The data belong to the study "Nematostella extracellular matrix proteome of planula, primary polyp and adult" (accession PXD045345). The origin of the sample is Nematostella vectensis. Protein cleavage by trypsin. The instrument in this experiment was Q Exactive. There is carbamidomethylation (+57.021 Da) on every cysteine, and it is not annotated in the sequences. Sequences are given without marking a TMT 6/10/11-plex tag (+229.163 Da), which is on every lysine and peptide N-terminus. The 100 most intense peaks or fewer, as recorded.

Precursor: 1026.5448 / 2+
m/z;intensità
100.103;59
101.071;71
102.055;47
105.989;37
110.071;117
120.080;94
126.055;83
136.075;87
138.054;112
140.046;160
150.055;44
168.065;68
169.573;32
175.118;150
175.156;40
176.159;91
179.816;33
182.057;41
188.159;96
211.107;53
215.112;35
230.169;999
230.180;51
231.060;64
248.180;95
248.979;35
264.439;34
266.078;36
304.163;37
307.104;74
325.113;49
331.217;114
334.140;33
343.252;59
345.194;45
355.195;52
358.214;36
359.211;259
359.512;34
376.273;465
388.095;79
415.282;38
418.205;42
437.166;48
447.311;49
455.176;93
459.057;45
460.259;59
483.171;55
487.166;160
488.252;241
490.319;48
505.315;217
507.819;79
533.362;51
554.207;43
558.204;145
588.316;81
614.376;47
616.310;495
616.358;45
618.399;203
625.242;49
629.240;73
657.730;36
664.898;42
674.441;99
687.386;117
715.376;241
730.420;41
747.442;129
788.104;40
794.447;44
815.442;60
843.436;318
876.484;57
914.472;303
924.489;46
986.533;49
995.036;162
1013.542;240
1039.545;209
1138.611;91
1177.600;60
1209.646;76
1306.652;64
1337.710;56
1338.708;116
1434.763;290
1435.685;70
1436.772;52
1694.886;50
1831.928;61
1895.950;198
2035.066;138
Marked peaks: 101.071 is Imm-Q | 102.055 is Imm-E | 136.075 is Imm-Y | 230.169 is whole tag | 331.217 is a1 | 359.211 is b1 | 376.273 is y1 | 460.259 is a2 | 488.252 is b2 | 505.315 is y2 | 588.316 is a3 | 616.310 is b3 | 618.399 is y3 | 687.386 is a4 | 715.376 is b4 | 730.420 is y4-NH3 | 747.442 is y4 | 815.442 is a5 | 843.436 is b5 | 876.484 is y5 | 914.472 is b6 | 1013.542 is b7 | 1039.545 is y6 | 1138.611 is y7 | 1209.646 is y8 | 1337.710 is y9 | 1436.772 is y10
Candidate sequences:
- EEQVQAVYEEIEK (0.99)
Modified residues: only the fixed ones
Molecular formula: C85[13C]8H148N18[15N]2O31
Calculated mass: 2051.0828 Da
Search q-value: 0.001
Protein match: Phospholipid-transporting ATPase (NEMVEDRAFT_v1g50157, A7S1W4)
Position in protein: 617-629
Neutral mass: 2051.075 Da